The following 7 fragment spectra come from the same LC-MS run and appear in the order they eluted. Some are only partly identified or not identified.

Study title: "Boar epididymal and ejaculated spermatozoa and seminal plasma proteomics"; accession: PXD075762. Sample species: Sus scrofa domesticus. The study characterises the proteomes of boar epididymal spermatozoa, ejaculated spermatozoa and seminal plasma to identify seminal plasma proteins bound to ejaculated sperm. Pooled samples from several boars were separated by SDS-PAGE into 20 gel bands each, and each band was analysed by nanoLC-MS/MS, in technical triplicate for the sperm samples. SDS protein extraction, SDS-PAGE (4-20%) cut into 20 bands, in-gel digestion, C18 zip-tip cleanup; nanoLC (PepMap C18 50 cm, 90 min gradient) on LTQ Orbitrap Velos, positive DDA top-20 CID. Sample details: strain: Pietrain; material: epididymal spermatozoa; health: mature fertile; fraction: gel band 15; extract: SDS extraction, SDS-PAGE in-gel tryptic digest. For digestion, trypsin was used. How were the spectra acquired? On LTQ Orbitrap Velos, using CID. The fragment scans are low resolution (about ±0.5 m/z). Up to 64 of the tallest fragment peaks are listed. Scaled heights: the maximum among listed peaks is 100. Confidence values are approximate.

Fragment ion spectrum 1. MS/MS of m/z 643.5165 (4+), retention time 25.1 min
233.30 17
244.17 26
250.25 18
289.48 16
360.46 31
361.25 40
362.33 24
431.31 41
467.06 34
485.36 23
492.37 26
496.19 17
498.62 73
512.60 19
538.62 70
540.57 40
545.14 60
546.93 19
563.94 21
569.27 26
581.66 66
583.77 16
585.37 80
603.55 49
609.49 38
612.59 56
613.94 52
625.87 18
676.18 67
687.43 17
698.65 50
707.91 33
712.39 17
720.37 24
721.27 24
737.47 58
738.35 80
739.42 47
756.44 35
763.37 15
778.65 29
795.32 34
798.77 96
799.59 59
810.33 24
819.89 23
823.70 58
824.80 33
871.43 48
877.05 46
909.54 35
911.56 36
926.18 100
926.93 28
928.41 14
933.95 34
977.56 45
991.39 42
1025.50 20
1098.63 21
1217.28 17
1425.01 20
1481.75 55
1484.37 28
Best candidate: C[+39.9949]C[+57.0215]YRDGVC[+57.0215]YHQRPDENM[+15.9949]RR
Certainty: moderate
Ions assigned:
233.30 17 none
244.17 26 none
250.25 18 none
289.48 16 none
360.46 31 none
361.25 40 y(5)²⁺
362.33 24 none
431.31 41 none
467.06 34 b(3)
485.36 23 none
492.37 26 none
496.19 17 none
498.62 73 none
512.60 19 none
538.62 70 none
540.57 40 none
545.14 60 none
546.93 19 b(12)³⁺
563.94 21 none
569.27 26 none
581.66 66 none
583.77 16 none
585.37 80 none
603.55 49 none
609.49 38 y(9)²⁺ or b(9)²⁺
612.59 56 none
613.94 52 none
625.87 18 none
676.18 67 none
687.43 17 none
698.65 50 b(16)³⁺
707.91 33 none
712.39 17 none
720.37 24 b(5)-H2O
721.27 24 y(5)
737.47 58 none
738.35 80 b(5)
739.42 47 b(5) iso1
756.44 35 none
763.37 15 none
778.65 29 none
795.32 34 b(6)
798.77 96 none
799.59 59 none
810.33 24 y(18)³⁺
819.89 23 b(12)²⁺
823.70 58 none
824.80 33 none
871.43 48 none
877.05 46 none
909.54 35 none
911.56 36 none
926.18 100 b(14)²⁺
926.93 28 none
928.41 14 none
933.95 34 none
977.56 45 none
991.39 42 none
1025.50 20 none
1098.63 21 none
1217.28 17 b(9)
1425.01 20 none
1481.75 55 none
1484.37 28 none

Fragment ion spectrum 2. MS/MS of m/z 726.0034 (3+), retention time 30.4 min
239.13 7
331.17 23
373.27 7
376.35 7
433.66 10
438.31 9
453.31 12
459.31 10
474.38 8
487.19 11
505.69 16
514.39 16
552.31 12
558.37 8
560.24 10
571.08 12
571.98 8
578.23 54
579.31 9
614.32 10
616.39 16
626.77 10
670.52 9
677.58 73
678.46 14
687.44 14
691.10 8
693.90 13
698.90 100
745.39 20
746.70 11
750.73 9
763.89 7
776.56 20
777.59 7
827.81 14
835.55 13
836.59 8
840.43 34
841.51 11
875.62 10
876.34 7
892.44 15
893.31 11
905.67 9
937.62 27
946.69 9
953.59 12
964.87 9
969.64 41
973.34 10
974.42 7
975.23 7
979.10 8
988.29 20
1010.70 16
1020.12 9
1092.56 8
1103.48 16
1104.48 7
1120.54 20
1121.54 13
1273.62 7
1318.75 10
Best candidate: HTGYVM[+31.9898]AQMDGLYVGAM[+15.9949]KR
Certainty: low
Close rivals: HTGYVMAQM[+31.9898]DGLYVGAM[+15.9949]KR - low
Ions assigned (first sequence):
239.13 7 b(2)
331.17 23 none
373.27 7 none
376.35 7 none
433.66 10 none
438.31 9 none
453.31 12 none
459.31 10 b(4)
474.38 8 none
487.19 11 none
505.69 16 y(9)²⁺
514.39 16 none
552.31 12 none
558.37 8 b(5)
560.24 10 none
571.08 12 none
571.98 8 none
578.23 54 y(5)
579.31 9 y(5) iso1
614.32 10 none
616.39 16 none
626.77 10 none
670.52 9 none
677.58 73 y(6)
678.46 14 y(6) iso1
687.44 14 none
691.10 8 none
693.90 13 none
698.90 100 none
745.39 20 none
746.70 11 none
750.73 9 b(13)²⁺
763.89 7 none
776.56 20 none
777.59 7 none
827.81 14 none
835.55 13 none
836.59 8 none
840.43 34 y(7)
841.51 11 y(7) iso1
875.62 10 none
876.34 7 none
892.44 15 a(8)
893.31 11 none
905.67 9 none
937.62 27 b(17)²⁺
946.69 9 none
953.59 12 y(8)
964.87 9 none
969.64 41 y(17)²⁺
973.34 10 none
974.42 7 none
975.23 7 none
979.10 8 none
988.29 20 none
1010.70 16 y(9)
1020.12 9 y(18)²⁺
1092.56 8 none
1103.48 16 none
1104.48 7 none
1120.54 20 none
1121.54 13 none
1273.62 7 none
1318.75 10 none

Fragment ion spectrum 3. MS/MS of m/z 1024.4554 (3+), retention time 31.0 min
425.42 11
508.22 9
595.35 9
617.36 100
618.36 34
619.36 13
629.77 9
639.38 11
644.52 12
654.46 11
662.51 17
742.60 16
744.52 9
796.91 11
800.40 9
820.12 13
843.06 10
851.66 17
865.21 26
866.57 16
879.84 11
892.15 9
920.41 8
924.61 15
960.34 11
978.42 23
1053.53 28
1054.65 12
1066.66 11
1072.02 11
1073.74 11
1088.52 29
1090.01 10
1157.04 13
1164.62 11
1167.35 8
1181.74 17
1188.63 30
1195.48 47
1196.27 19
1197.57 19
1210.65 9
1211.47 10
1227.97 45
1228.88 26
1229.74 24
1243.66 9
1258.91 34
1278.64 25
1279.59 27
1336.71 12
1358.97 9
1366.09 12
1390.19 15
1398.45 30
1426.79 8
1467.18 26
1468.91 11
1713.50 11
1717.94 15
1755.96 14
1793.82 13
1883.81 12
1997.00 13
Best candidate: NFM[+15.9949]QNSLHKEIHC[+57.0215]HPQYGTDPEDTR via the M+1 peak
Certainty: low
Close rivals: N[+0.9840]FM[+15.9949]QNSLHKEIHC[+57.0215]HPQYGTDPEDTR - very low; NFM[+15.9949]QN[+0.9840]SLHKEIHC[+57.0215]HPQYGTDPEDTR - very low
Ions assigned (first sequence):
425.42 11 none
508.22 9 none
595.35 9 none
617.36 100 y(5)
618.36 34 y(5) iso1
619.36 13 none
629.77 9 none
639.38 11 none
644.52 12 none
654.46 11 none
662.51 17 none
742.60 16 none
744.52 9 none
796.91 11 none
800.40 9 none
820.12 13 none
843.06 10 none
851.66 17 none
865.21 26 none
866.57 16 none
879.84 11 none
892.15 9 none
920.41 8 none
924.61 15 none
960.34 11 none
978.42 23 y(16)²⁺
1053.53 28 y(9)
1054.65 12 y(9) iso1
1066.66 11 none
1072.02 11 none
1073.74 11 none
1088.52 29 none
1090.01 10 none
1157.04 13 none
1164.62 11 y(10)-NH3
1167.35 8 y(19)²⁺
1181.74 17 none
1188.63 30 none
1195.48 47 none
1196.27 19 none
1197.57 19 none
1210.65 9 y(20)²⁺
1211.47 10 none
1227.97 45 b(20)²⁺
1228.88 26 none
1229.74 24 none
1243.66 9 none
1258.91 34 y(21)-H2O²⁺
1278.64 25 y(11)
1279.59 27 none
1336.71 12 none
1358.97 9 none
1366.09 12 none
1390.19 15 none
1398.45 30 b(23)²⁺
1426.79 8 none
1467.18 26 none
1468.91 11 none
1713.50 11 none
1717.94 15 none
1755.96 14 none
1793.82 13 none
1883.81 12 none
1997.00 13 none

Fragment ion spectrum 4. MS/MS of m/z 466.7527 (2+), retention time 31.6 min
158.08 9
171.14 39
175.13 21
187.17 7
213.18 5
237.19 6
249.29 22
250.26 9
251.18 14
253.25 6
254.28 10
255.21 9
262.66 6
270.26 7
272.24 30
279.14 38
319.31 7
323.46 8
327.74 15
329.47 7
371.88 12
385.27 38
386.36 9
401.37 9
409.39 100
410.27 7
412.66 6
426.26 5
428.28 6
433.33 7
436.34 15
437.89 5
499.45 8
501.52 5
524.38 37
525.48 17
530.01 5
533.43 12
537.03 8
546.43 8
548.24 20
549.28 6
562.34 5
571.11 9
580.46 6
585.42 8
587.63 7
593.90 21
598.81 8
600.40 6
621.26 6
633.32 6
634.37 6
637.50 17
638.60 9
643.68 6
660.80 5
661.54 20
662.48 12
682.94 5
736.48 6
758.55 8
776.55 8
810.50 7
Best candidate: DM[+31.9898]LRLPR
Certainty: high
Ions assigned:
158.08 9 y(1)-NH3
171.14 39 none
175.13 21 y(1)
187.17 7 none
213.18 5 none
237.19 6 none
249.29 22 none
250.26 9 none
251.18 14 a(2)
253.25 6 none
254.28 10 y(2)-H2O
255.21 9 none
262.66 6 none
270.26 7 none
272.24 30 y(2)
279.14 38 b(2)
319.31 7 none
323.46 8 none
327.74 15 y(5)²⁺
329.47 7 none
371.88 12 none
385.27 38 y(3)
386.36 9 y(3) iso1
401.37 9 none
409.39 100 y(6)²⁺
410.27 7 none
412.66 6 none
426.26 5 none
428.28 6 none
433.33 7 none
436.34 15 none
437.89 5 none
499.45 8 none
501.52 5 none
524.38 37 y(4)-NH3
525.48 17 y(4)-NH3 iso1
530.01 5 none
533.43 12 none
537.03 8 none
546.43 8 none
548.24 20 b(4)
549.28 6 b(4) iso1
562.34 5 none
571.11 9 none
580.46 6 none
585.42 8 none
587.63 7 none
593.90 21 none
598.81 8 none
600.40 6 none
621.26 6 none
633.32 6 none
634.37 6 none
637.50 17 y(5)-NH3
638.60 9 y(5)-NH3 iso1
643.68 6 none
660.80 5 none
661.54 20 none
662.48 12 none
682.94 5 none
736.48 6 none
758.55 8 b(6)
776.55 8 none
810.50 7 none

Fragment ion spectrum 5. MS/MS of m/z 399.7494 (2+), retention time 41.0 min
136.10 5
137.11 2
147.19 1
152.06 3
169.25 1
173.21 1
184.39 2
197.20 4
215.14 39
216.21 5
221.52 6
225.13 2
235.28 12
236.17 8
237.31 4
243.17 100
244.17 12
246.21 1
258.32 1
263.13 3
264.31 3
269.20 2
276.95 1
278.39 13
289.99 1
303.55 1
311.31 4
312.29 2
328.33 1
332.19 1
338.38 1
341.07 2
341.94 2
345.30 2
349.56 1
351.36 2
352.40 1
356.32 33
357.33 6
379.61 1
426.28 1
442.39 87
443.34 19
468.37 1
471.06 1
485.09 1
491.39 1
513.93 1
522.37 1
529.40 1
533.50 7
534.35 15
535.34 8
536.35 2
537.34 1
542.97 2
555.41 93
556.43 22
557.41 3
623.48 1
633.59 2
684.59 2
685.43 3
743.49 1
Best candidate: LELPVAR via the M+1 peak
Certainty: very high
Ions assigned:
136.10 5 none
137.11 2 none
147.19 1 none
152.06 3 none
169.25 1 none
173.21 1 none
184.39 2 none
197.20 4 none
215.14 39 a(2)
216.21 5 none
221.52 6 none
225.13 2 none
235.28 12 none
236.17 8 none
237.31 4 none
243.17 100 b(2)
244.17 12 none
246.21 1 none
258.32 1 none
263.13 3 none
264.31 3 none
269.20 2 none
276.95 1 none
278.39 13 y(5)²⁺
289.99 1 none
303.55 1 none
311.31 4 none
312.29 2 none
328.33 1 none
332.19 1 none
338.38 1 none
341.07 2 none
341.94 2 none
345.30 2 y(3)
349.56 1 none
351.36 2 none
352.40 1 none
356.32 33 b(3)
357.33 6 b(3) iso1
379.61 1 none
426.28 1 none
442.39 87 y(4)
443.34 19 y(4) iso1
468.37 1 none
471.06 1 none
485.09 1 none
491.39 1 none
513.93 1 none
522.37 1 none
529.40 1 none
533.50 7 none
534.35 15 b(5)-H2O
535.34 8 none
536.35 2 none
537.34 1 none
542.97 2 none
555.41 93 y(5)
556.43 22 y(5) iso1
557.41 3 none
623.48 1 none
633.59 2 none
684.59 2 y(6)
685.43 3 none
743.49 1 none

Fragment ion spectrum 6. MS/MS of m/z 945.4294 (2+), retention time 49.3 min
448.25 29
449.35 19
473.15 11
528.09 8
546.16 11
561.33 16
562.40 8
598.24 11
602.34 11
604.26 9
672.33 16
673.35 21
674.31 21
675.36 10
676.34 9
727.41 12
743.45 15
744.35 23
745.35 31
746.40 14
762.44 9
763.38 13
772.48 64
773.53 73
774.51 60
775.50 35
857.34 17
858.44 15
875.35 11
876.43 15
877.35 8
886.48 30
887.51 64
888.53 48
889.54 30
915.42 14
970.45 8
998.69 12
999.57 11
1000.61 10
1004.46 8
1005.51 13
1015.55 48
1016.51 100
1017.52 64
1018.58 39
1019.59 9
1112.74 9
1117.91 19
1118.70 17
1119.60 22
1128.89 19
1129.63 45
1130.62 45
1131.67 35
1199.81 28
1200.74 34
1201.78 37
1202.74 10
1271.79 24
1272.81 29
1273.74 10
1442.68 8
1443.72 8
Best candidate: ESC[+57.0215]GGQAAIEN[+0.9840]PNLC[+57.0215]LR
Certainty: very low
Close rivals: ESC[+57.0215]GGQ[+0.9840]AAIENPNLC[+57.0215]LR - very low; ESC[+57.0215]GGQAAIENPN[+0.9840]LC[+57.0215]LR - very low
Ions assigned (first sequence):
448.25 29 y(3)
449.35 19 none
473.15 11 b(5)-H2O
528.09 8 none
546.16 11 none
561.33 16 y(4)
562.40 8 y(4) iso1
598.24 11 none
602.34 11 b(6)-NH3
604.26 9 none
672.33 16 b(7)-H2O
673.35 21 b(7)-NH3
674.31 21 none
675.36 10 none
676.34 9 none
727.41 12 none
743.45 15 none
744.35 23 b(8)-NH3
745.35 31 none
746.40 14 none
762.44 9 none
763.38 13 none
772.48 64 y(6)
773.53 73 none
774.51 60 none
775.50 35 none
857.34 17 b(9)-NH3
858.44 15 none
875.35 11 none
876.43 15 none
877.35 8 none
886.48 30 none
887.51 64 y(7)
888.53 48 none
889.54 30 none
915.42 14 none
970.45 8 none
998.69 12 none
999.57 11 none
1000.61 10 none
1004.46 8 none
1005.51 13 none
1015.55 48 none
1016.51 100 y(8)
1017.52 64 y(8) iso1
1018.58 39 none
1019.59 9 none
1112.74 9 none
1117.91 19 none
1118.70 17 none
1119.60 22 none
1128.89 19 none
1129.63 45 y(9)
1130.62 45 none
1131.67 35 none
1199.81 28 none
1200.74 34 y(10)
1201.78 37 none
1202.74 10 none
1271.79 24 y(11)
1272.81 29 none
1273.74 10 none
1442.68 8 b(14)
1443.72 8 b(14) iso1

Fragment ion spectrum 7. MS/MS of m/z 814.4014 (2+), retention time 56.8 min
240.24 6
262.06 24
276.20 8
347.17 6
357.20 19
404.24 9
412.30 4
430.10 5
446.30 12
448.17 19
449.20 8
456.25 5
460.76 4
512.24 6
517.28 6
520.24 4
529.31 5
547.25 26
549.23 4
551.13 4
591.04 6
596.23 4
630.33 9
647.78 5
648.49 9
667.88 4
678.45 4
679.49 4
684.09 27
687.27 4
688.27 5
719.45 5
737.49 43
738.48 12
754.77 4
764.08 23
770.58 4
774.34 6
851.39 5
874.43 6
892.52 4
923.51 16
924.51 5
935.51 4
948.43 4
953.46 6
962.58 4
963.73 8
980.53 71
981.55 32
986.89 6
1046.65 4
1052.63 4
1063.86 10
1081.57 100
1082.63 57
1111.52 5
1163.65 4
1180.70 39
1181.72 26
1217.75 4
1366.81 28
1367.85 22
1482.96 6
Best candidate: TC[+57.0215]WVTGWGYLKEK
Certainty: very high
Specificity: one end was not made by the enzyme
Ions assigned:
240.24 6 none
262.06 24 b(2)
276.20 8 y(2)
347.17 6 none
357.20 19 none
404.24 9 y(3)
412.30 4 none
430.10 5 b(3)-H2O
446.30 12 none
448.17 19 b(3)
449.20 8 b(3) iso1
456.25 5 none
460.76 4 none
512.24 6 none
517.28 6 y(4)
520.24 4 none
529.31 5 b(4)-H2O
547.25 26 b(4)
549.23 4 none
551.13 4 none
591.04 6 y(10)²⁺
596.23 4 none
630.33 9 b(5)-H2O
647.78 5 none
648.49 9 b(5)
667.88 4 none
678.45 4 none
679.49 4 none
684.09 27 y(11)²⁺
687.27 4 b(6)-H2O
688.27 5 b(6)-NH3
719.45 5 y(6)-H2O
737.49 43 y(6)
738.48 12 y(6) iso1
754.77 4 none
764.08 23 y(12)²⁺
770.58 4 none
774.34 6 none
851.39 5 none
874.43 6 none
892.52 4 none
923.51 16 y(7)
924.51 5 y(7) iso1
935.51 4 none
948.43 4 b(8)
953.46 6 none
962.58 4 y(8)-H2O
963.73 8 none
980.53 71 y(8)
981.55 32 y(8) iso1
986.89 6 none
1046.65 4 none
1052.63 4 none
1063.86 10 none
1081.57 100 y(9)
1082.63 57 y(9) iso1
1111.52 5 b(9)
1163.65 4 y(10)-NH3
1180.70 39 y(10)
1181.72 26 y(10) iso1
1217.75 4 none
1366.81 28 y(11)
1367.85 22 y(11) iso1
1482.96 6 none